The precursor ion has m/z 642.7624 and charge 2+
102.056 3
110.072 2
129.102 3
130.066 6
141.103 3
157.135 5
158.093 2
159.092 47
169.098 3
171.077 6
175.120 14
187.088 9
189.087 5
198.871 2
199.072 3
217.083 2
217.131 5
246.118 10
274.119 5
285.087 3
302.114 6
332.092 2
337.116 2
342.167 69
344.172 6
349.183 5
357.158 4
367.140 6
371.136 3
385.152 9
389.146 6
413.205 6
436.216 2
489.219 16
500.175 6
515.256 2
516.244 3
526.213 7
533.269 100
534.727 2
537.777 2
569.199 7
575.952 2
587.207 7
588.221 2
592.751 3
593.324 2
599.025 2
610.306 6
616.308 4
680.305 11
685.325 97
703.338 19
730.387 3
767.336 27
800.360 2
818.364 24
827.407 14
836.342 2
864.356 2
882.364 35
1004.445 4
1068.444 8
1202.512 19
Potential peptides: {"ESWDSM[Oxidation]PSSSR": "almost certain"}
Formula: C51H77N15O22S
Calculated mass: 1283.5088 Da
Precursor error: +1.1 ppm
Share of listed intensity explained: 53%
Backbone bonds with an ion: 8 of 10
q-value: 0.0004
Protein match: Zinc finger protein 641 (ZNF641, Q96N77)
Protein's organism: Homo sapiens
Observed mass: 1283.510 Da
Annotation: 175.120 = y1, 349.183 = y3, 436.216 = y4, 533.269 = y5, 680.305 = y6, 767.336 = y7, 882.364 = y8, 1068.444 = y9, 534.727 = y9^2, 217.083 = b2, 158.093 = y1-NH3, 515.256 = y5-H2O, 516.244 = y5-NH3, 616.308 = y6-CH4SO, 703.338 = y7-CH4SO, 818.364 = y8-CH4SO, 864.356 = y8-H2O, 1004.445 = y9-CH4SO, 526.213 = y9-NH3^2, 199.072 = b2-H2O, 385.152 = b3-H2O, 500.175 = b4-H2O, 587.207 = b5-H2O, 102.056 = a1, 189.087 = a2, 274.119 = SW internal, 302.114 = WD internal, 371.136 = SWD-H2O internal, 389.146 = SWD internal, 159.092 = immonium W

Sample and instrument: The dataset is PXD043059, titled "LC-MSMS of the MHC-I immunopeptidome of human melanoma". This sample is of Homo sapiens origin. Conditions of this sample: extract: MHC class I immunoprecipitated peptides. The peptides were measured without protease digestion. The instrument was orbitrap.